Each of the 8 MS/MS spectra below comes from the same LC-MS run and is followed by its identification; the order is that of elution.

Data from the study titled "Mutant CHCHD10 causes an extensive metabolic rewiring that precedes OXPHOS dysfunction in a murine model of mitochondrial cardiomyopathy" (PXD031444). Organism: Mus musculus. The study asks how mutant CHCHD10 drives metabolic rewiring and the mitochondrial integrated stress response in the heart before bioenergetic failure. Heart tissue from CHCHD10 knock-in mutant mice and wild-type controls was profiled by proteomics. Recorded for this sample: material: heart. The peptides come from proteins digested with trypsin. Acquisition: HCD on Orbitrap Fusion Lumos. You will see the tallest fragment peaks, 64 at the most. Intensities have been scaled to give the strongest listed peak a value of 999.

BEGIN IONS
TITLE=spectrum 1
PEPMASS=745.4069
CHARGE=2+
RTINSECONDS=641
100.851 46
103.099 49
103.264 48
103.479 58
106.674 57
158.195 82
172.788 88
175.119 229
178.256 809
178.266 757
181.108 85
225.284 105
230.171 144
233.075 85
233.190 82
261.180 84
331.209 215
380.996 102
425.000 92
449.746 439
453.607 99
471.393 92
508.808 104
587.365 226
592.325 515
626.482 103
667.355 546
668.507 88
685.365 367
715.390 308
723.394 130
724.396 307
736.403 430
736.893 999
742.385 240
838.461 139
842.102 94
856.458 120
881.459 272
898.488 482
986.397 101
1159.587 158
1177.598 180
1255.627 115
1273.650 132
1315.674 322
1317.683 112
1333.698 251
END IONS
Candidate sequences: {"(+304.21)-TADGRPQEVGR": "90%"}
Mods: a TMTpro tag on the N-terminus | Theoretical neutral mass: 1488.7969 Da | Backbone bonds with an ion: 4 of 10 | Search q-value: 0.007 | Organism: Mus musculus | Measured neutral mass: 1488.799 Da
Peak identities: y1 = 175.119 | y3 = 331.209 | y8++ = 449.746 | b3 = 592.325 | y6-H2O = 667.355 | y6 = 685.365 | parent-H2O++ = 736.403 | parent-NH3++ = 736.893 | y8-NH3 = 881.459 | y8 = 898.488 | b8 = 1159.587 | b10 = 1315.674

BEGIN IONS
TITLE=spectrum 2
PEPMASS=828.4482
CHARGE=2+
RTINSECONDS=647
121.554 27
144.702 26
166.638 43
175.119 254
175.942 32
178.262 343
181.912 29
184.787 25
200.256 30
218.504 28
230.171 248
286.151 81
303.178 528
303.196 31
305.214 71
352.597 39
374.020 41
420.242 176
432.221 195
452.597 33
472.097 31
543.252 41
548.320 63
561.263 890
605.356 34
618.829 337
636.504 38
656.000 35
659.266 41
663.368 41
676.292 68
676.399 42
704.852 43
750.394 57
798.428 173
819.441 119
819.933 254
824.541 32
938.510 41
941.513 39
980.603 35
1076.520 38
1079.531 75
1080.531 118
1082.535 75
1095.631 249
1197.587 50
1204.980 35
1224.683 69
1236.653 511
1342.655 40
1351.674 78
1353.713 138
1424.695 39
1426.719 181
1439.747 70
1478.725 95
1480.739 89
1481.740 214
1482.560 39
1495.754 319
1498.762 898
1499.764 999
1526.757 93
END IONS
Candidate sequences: {"(+304.21)-DK(+304.21)QDEEQR": "99%"}
Mods: a TMTpro tag on the N-terminus and a TMTpro tag on K2 | Theoretical neutral mass: 1654.8772 Da | Backbone bonds with an ion: 6 of 7 | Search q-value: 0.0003 | Organism: Mus musculus | Measured neutral mass: 1654.882 Da
Peak identities: y1 = 175.119 | y2-NH3 = 286.151 | y2 = 303.178 | tag ion = 305.214 | b1 = 420.242 | y3 = 432.221 | y4-H2O = 543.252 | b4++ = 548.320 | y4 = 561.263 | y7++ = 618.829 | y5-NH3 = 659.266 | y5 = 676.292 | internal-K(+304.21)QD = 676.399 | parent-H2O++ = 819.441 | parent-NH3++ = 819.933 | b3 = 980.603 | b4 = 1095.631 | b5 = 1224.683 | y7 = 1236.653 | b6 = 1353.713

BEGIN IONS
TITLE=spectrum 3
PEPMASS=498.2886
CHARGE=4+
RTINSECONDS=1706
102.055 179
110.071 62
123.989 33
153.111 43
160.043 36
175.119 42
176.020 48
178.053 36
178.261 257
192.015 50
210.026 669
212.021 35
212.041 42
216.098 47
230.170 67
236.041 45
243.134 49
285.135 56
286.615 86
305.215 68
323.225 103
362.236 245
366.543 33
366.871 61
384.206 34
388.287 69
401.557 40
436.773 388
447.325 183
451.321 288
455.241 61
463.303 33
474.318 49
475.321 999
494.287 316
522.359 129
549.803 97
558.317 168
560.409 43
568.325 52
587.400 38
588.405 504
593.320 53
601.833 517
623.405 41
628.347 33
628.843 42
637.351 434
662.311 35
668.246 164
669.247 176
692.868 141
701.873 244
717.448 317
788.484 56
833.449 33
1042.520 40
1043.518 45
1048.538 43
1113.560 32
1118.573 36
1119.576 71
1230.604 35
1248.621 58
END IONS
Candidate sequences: {"(+304.21)-GLLEASQDGAHRK(+304.21)": "99%"}
Mods: a TMTpro tag on the N-terminus and a TMTpro tag on K13 | Theoretical neutral mass: 1989.1253 Da | Backbone bonds with an ion: 9 of 12 | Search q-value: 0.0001 | Organism: Mus musculus | Measured neutral mass: 1989.125 Da
Peak identities: immonium E = 102.055 | immonium H = 110.071 | internal-SQ = 216.098 | internal-LE = 243.134 | tag ion = 305.215 | b1 = 362.236 | y8+++ = 401.557 | y5++ = 436.773 | a2 = 447.325 | y1 = 451.321 | b2 = 475.321 | y6++ = 494.287 | y7-NH3++ = 549.803 | y7++ = 558.317 | a3 = 560.409 | b3 = 588.405 | y8-NH3++ = 593.320 | y8++ = 601.833 | y9-H2O++ = 628.347 | y9-NH3++ = 628.843 | y9++ = 637.351 | y10-H2O++ = 692.868 | y10++ = 701.873 | b4 = 717.448 | b5 = 788.484

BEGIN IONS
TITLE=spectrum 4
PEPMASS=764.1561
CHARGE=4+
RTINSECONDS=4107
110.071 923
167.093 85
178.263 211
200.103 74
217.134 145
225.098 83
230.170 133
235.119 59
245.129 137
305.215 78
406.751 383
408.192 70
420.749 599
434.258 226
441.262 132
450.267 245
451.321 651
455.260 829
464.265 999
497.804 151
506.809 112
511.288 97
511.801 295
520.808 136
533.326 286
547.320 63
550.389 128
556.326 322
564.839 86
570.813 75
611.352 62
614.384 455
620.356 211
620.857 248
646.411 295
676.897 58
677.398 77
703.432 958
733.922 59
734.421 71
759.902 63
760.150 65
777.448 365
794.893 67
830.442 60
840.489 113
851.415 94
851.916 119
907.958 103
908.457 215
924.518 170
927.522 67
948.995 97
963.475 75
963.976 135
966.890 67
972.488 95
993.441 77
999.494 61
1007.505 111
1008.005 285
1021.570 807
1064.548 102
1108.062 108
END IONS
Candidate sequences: {"(+304.21)-EVLGHSIAQLNAENDHPFYYK(+304.21)": "99%"}
Mods: a TMTpro tag on the N-terminus and a TMTpro tag on K21 | Theoretical neutral mass: 3052.5904 Da | Backbone bonds with an ion: 16 of 20 | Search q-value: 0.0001 | Organism: Mus musculus | Measured neutral mass: 3052.595 Da
Peak identities: immonium H = 110.071 | internal-AQ = 200.103 | internal-PF-CO = 217.134 | internal-HS = 225.098 | internal-HP = 235.119 | internal-PF = 245.129 | tag ion = 305.215 | internal-PFY = 408.192 | b5++ = 420.749 | b1 = 434.258 | y1 = 451.321 | b6-H2O++ = 455.260 | b6++ = 464.265 | y5++ = 511.288 | b7-H2O++ = 511.801 | b7++ = 520.808 | b2 = 533.326 | b8-H2O++ = 547.320 | b8++ = 556.326 | b9-H2O++ = 611.352 | y2 = 614.384 | b9++ = 620.356 | b9++ iso1 = 620.857 | b3 = 646.411 | b10++ = 676.897 | b10++ iso1 = 677.398 | b4 = 703.432 | b11++ = 733.922 | b11++ iso1 = 734.421 | parent-NH3++++ = 759.902 | parent-NH3++++ iso1 = 760.150 | y3 = 777.448 | b5 = 840.489 | y11++ = 851.415 | y11++ iso1 = 851.916 | y12++ = 907.958 | y12++ iso1 = 908.457 | y4 = 924.518 | b6 = 927.522 | y13-NH3++ = 963.475 | y13-NH3++ iso1 = 963.976 | y14++ = 1007.505 | y5 = 1021.570

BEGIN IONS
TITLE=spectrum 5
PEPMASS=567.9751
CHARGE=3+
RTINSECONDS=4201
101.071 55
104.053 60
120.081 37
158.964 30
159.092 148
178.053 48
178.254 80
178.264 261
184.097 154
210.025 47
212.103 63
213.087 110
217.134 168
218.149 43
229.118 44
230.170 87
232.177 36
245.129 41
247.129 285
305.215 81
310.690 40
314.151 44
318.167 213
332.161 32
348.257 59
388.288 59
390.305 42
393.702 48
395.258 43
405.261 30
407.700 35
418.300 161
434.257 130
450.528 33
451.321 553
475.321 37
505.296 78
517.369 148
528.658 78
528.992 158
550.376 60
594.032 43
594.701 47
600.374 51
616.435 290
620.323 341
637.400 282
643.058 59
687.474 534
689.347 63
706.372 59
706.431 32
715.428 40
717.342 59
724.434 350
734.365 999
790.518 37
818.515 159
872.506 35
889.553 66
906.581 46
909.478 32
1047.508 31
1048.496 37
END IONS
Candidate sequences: {"(+304.21)-EADNPFSWK(+304.21)": "99%"}
Mods: a TMTpro tag on the N-terminus and a TMTpro tag on K9 | Theoretical neutral mass: 1700.9019 Da | Backbone bonds with an ion: 7 of 8 | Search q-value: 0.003 | Organism: Mus musculus | Measured neutral mass: 1700.903 Da
Peak identities: immonium F = 120.081 | immonium W = 159.092 | internal-NP = 212.103 | internal-PF-CO = 217.134 | internal-PF = 245.129 | tag ion = 305.215 | y2-NH3++ = 310.690 | internal-PFS-H2O = 314.151 | internal-PFS = 332.161 | b1 = 434.257 | y1 = 451.321 | b2 = 505.296 | b3 = 620.323 | y2 = 637.400 | a4 = 706.372 | b4-NH3 = 717.342 | y3 = 724.434 | b4 = 734.365 | b7-H2O = 1047.508 | b7-NH3 = 1048.496

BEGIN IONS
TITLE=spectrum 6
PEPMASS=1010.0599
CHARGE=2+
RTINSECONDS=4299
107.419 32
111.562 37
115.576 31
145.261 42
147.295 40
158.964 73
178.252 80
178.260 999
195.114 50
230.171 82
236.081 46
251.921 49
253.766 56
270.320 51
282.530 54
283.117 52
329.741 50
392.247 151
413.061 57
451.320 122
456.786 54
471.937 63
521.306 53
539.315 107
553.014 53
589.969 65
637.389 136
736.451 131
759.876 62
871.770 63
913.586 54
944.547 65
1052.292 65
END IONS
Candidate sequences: {"(+304.21)-SFPQGFDTVVGEK(+304.21)": "90%"}
Mods: a TMTpro tag on the N-terminus and a TMTpro tag on K13 | Theoretical neutral mass: 2018.0970 Da | Backbone bonds with an ion: 5 of 12 | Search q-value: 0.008 | Organism: Mus musculus | Measured neutral mass: 2018.105 Da
Peak identities: b1 = 392.247 | y1 = 451.320 | b2-H2O = 521.306 | b2 = 539.315 | y3 = 637.389 | y4 = 736.451

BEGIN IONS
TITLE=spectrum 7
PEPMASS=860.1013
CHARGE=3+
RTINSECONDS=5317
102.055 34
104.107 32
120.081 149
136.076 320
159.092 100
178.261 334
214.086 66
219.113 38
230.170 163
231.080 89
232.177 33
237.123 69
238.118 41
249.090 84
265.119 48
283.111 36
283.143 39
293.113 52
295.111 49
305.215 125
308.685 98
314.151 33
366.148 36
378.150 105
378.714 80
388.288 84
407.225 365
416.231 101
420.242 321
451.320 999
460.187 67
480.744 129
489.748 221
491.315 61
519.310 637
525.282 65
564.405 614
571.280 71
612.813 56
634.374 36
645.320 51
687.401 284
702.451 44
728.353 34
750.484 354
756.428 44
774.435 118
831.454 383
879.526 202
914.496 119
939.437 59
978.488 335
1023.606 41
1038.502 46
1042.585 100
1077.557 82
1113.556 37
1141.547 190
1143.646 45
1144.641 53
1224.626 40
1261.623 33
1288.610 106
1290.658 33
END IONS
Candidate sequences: {"(+304.21)-DVPASGM(+15.99)YFM(+15.99)TYEWLK(+304.21)": "99%"}
Mods: a TMTpro tag on the N-terminus, oxidation on M7, oxidation on M10 and a TMTpro tag on K16 | Theoretical neutral mass: 2577.2781 Da | Backbone bonds with an ion: 14 of 15 | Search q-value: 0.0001 | Organism: Mus musculus | Measured neutral mass: 2577.282 Da
Peak identities: immonium E = 102.055 | immonium F = 120.081 | immonium Y = 136.076 | immonium W = 159.092 | internal-M(+15.99)T-H2O = 231.080 | internal-TY-CO = 237.123 | internal-M(+15.99)T = 249.090 | internal-TY = 265.119 | internal-YE = 293.113 | internal-FM(+15.99) = 295.111 | tag ion = 305.215 | b1 = 420.242 | y1 = 451.320 | internal-PASGM(+15.99) = 460.187 | a2 = 491.315 | b2 = 519.310 | y2 = 564.405 | b4 = 687.401 | y3 = 750.484 | b5-H2O = 756.428 | b5 = 774.435 | b6 = 831.454 | y4 = 879.526 | b7-CH4SO = 914.496 | b7 = 978.488 | y5 = 1042.585 | b8-CH4SO = 1077.557 | a8 = 1113.556 | b8 = 1141.547 | y6 = 1143.646 | y6 iso1 = 1144.641 | b9-CH4SO = 1224.626 | b9 = 1288.610

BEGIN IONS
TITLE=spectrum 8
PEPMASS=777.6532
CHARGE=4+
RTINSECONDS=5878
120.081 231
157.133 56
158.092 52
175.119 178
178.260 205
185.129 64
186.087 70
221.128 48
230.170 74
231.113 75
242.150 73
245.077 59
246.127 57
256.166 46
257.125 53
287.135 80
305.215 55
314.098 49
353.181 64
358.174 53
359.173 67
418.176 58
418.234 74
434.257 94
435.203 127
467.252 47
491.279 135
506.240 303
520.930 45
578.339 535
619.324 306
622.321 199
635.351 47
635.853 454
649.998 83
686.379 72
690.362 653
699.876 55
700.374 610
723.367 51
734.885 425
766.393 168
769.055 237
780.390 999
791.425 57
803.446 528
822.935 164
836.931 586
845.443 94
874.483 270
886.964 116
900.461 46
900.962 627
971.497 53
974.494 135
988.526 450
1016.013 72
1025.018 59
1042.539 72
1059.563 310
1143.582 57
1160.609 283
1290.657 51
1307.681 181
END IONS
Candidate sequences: {"(+304.21)-EGMTK(+304.21)DEC(+57.02)LQFTANALALAMER": "99%"}
Mods: a TMTpro tag on the N-terminus, a TMTpro tag on K5 and carbamidomethylation on C8 | Theoretical neutral mass: 3106.5747 Da | Backbone bonds with an ion: 20 of 21 | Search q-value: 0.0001 | Organism: Mus musculus | Measured neutral mass: 3106.584 Da
Peak identities: immonium F = 120.081 | internal-AL-CO = 157.133 | y1-NH3 = 158.092 | y1 = 175.119 | internal-AL = 185.129 | internal-AN = 186.087 | internal-LQ = 242.150 | internal-DE = 245.077 | internal-ALA = 256.166 | internal-ANA = 257.125 | y2-NH3 = 287.135 | tag ion = 305.215 | internal-TANA = 358.174 | y3-NH3 = 418.176 | b1 = 434.257 | y3 = 435.203 | b2 = 491.279 | y4 = 506.240 | b5++ = 578.339 | y5 = 619.324 | b3 = 622.321 | b6++ = 635.853 | y6 = 690.362 | b7++ = 700.374 | b4 = 723.367 | b8++ = 780.390 | y7 = 803.446 | b9++ = 836.931 | y8 = 874.483 | b10++ = 900.962 | y9-NH3 = 971.497 | b11++ = 974.494 | y9 = 988.526 | b12-H2O++ = 1016.013 | b12++ = 1025.018 | y10-NH3 = 1042.539 | y10 = 1059.563 | y11-NH3 = 1143.582 | y11 = 1160.609 | y12-NH3 = 1290.657 | y12 = 1307.681